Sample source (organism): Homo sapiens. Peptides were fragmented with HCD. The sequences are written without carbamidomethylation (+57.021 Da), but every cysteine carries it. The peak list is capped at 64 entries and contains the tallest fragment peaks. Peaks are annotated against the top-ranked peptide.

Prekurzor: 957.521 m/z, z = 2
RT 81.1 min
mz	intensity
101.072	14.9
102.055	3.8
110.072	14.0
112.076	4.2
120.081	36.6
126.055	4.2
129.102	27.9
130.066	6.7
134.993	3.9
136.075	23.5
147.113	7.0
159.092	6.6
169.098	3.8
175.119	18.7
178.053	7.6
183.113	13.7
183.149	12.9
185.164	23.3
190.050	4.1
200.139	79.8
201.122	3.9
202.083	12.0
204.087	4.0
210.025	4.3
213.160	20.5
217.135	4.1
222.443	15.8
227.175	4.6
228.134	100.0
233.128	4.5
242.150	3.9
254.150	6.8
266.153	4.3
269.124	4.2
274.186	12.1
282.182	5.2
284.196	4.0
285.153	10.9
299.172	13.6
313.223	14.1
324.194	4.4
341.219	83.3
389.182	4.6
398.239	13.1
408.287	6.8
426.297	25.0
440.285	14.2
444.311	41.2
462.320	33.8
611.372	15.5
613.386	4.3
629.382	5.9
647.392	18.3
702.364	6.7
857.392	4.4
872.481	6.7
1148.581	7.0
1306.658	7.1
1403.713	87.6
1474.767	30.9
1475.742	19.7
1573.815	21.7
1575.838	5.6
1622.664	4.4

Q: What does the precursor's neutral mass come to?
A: Take the m/z, subtract 1.00728, multiply what remains by 2, and you get 1913.027 Da.

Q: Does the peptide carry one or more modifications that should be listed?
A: None.

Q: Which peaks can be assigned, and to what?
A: y1 +R (175.119), y2 +V (274.186), y7 (872.481), y9 +FE (1148.581), y11 +GT (1306.658), y12 +P (1403.713), y12++ (702.364), y14 +VA (1573.815), b2 +NL (228.134), b3 +I (341.219), b4 +V (440.285), b3-NH3 (324.194), b7-H2O (647.392), a2 (200.139), a3 (313.223), AP internal (169.098), IV-CO internal (185.164), IV internal (213.160), LI internal (227.175), QI internal (242.150), IVA internal (284.196), Q immonium (101.072), E immonium (102.055), F immonium (120.081)

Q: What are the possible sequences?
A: NLIVAPGTFEVQIEEVR, very strong